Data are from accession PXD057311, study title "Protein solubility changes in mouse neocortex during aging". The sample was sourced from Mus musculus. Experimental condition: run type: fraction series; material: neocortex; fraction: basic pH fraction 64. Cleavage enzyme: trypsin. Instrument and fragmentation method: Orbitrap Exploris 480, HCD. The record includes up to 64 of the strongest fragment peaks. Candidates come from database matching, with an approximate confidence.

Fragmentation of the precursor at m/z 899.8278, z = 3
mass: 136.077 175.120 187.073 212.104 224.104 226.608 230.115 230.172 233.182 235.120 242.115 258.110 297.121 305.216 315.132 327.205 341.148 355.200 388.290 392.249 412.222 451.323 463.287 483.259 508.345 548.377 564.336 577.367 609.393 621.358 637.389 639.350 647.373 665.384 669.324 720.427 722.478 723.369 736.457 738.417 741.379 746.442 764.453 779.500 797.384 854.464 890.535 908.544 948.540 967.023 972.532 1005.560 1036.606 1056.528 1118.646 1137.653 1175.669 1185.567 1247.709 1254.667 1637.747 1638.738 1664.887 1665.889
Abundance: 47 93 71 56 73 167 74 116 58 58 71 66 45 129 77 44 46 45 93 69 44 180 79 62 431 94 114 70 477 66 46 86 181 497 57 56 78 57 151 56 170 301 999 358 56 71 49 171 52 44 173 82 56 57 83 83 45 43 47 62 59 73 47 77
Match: (+304.21)-SATTVPSGLGAGEQTQEGLTGK(+304.21)
ID confidence: confident
Mods: a TMTpro tag on the N-terminus and a TMTpro tag on K22 | Precursor error: +5.1 ppm | Cleavages seen: 17 of 21 | Source protein: Protein bassoon (Bsn, O88737) | Position in protein: 326-347 | Taxon: Mus musculus | Measured neutral mass: 2696.462 Da
Annotated peaks: 187.07: internal-GE, 212.10: internal-QT-H2O, 224.10: internal-PSG-H2O, 230.12: internal-QT, 242.12: internal-PSG, 258.11: internal-EQ, 297.12: internal-GEQ-H2O, 305.22: intact tag, 315.13: internal-GEQ, 355.20: internal-PSGL, 392.25: b1, 412.22: internal-PSGLG, 451.32: y1, 463.29: b2, 483.26: internal-PSGLGA, 508.35: y2, 564.34: b3, 609.39: y3, 637.39: a4, 647.37: b4-H2O, 665.38: b4, 722.48: y4, 736.46: a5, 746.44: b5-H2O, 764.45: b5, 779.50: y5, 890.54: y6-H2O, 908.54: y6, 948.54: b7, 1005.56: b8, 1036.61: y7, 1118.65: b9, 1137.65: y8, 1175.67: b10, 1247.71: y9-H2O